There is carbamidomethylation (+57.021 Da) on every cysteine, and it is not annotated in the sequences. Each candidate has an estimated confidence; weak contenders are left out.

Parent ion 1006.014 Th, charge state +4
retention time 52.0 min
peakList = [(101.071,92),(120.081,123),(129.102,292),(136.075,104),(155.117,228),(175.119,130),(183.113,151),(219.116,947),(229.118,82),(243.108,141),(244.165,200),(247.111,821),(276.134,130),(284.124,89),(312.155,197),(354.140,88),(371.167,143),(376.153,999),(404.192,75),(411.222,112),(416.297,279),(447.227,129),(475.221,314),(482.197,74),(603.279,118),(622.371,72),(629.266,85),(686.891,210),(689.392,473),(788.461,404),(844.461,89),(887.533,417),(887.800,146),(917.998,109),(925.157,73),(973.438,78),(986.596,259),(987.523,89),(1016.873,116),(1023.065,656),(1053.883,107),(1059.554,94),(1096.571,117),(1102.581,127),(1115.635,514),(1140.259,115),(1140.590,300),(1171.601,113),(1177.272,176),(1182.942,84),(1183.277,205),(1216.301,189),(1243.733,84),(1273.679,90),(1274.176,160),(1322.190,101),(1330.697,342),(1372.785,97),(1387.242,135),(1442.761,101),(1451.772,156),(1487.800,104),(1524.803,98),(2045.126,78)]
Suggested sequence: M(ox)VEVQNQQFQINSNDGKPLFTVDEKEVVVGTDKLR 0.99
Mods: oxidation on M1 | Theoretical neutral mass: 4020.0262 Da | Matched intensity: 82% | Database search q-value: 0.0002 | Protein's organism: Homo sapiens
Fragment annotation:
immonium Q	101.07
immonium F	120.08
y1	175.12
b2-CH4SO	183.11
a2	219.12
VE internal	229.12
QN internal	243.11
b2	247.11
QF internal	276.13
b3-CH4SO	312.16
QNQ internal	371.17
b3	376.15
QQF internal	404.19
b4-CH4SO	411.22
y3	416.30
a4	447.23
b4	475.22
b5	603.28
y11++	622.37
y12++	686.89
y6	689.39
y7	788.46
y15++	844.46
y8	887.53
y16++	918.00
y25+++	925.16
b8	973.44
y9	986.60
y27+++	1016.87
y18++	1023.07
y28+++	1059.55
y10	1115.64
y30+++	1140.26
y30+++ isotope	1140.59
y31+++	1182.94
y31+++ isotope	1183.28
y11	1243.73
y23++	1273.68
y23++ isotope	1274.18
y24-NH3++	1322.19
y24++	1330.70
y12	1372.79
y25++	1387.24
y26-NH3++	1442.76
y13	1487.80
y27++	1524.80
y18	2045.13

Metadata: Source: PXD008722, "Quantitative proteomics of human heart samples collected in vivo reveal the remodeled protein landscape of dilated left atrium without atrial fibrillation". organism=Homo sapiens. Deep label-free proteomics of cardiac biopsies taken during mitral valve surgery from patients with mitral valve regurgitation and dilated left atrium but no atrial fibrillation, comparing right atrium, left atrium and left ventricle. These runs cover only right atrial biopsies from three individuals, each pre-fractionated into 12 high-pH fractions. Experimental condition: material: right atrium biopsy; clinical group: mitral valve regurgitation; fraction: 12. The peptides result from digestion with trypsin. Acquisition: HCD on Q Exactive.